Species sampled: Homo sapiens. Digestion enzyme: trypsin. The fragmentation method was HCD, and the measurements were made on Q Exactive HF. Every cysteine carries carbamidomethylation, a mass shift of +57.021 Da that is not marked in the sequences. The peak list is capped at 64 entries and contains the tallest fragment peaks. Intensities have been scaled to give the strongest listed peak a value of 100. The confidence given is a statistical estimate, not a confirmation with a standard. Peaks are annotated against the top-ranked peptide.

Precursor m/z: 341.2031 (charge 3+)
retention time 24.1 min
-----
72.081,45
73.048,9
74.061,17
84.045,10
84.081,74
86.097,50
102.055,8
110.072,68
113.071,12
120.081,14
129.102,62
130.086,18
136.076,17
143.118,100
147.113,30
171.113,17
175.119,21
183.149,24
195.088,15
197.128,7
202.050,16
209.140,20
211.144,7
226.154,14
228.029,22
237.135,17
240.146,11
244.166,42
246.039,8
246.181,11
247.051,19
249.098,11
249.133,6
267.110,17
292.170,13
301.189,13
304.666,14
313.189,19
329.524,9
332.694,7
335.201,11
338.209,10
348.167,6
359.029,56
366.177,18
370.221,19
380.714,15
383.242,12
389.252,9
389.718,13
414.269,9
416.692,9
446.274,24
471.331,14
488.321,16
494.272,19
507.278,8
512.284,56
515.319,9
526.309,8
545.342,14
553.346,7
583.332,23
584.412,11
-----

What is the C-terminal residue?
Lysine [K].

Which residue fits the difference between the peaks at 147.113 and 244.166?
The residue mass of proline (P) is 97.053, which matches the gap of 97.053.

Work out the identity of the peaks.
147.113 (y1) | 74.061 (y1^2) | 244.166 (y2) | 301.189 (y3) | 414.269 (y4) | 515.319 (y5) | 370.221 (b3) | 507.278 (b4) | 304.666 (b5^2) | 389.718 (b7^2) | 129.102 (y1-H2O) | 130.086 (y1-NH3) | 226.154 (y2-H2O) | 120.081 (b2-NH3^2) | 380.714 (b7-H2O^2) | 335.201 (prec-H2O^3) | 72.081 (imm V) | 84.081 (imm K-NH3) | 86.097 (imm L/I) | 110.072 (imm H)

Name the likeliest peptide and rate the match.
RVNHTLGPK (very high, 99%)